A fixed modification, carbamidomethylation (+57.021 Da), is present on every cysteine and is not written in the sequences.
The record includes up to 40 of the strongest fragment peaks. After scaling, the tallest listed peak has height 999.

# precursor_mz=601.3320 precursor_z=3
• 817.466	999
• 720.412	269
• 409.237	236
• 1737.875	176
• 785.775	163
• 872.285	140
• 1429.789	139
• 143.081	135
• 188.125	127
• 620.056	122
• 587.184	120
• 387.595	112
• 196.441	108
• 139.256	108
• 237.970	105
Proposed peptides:
1) AASDIALTELPPTHPIR	about even, 60%
Neutral mass: 1800.974 Da
Peaks accounted for:
143.08,b2
409.24,y7(2+)
720.41,y6
817.47,y7

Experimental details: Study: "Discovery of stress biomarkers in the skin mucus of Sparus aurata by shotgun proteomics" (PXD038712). The analysed material came from Sparus aurata. The sample: material: skin mucus; treatment: hypoxia. Peptides were produced with trypsin as the protease. The spectra were recorded on Q Exactive.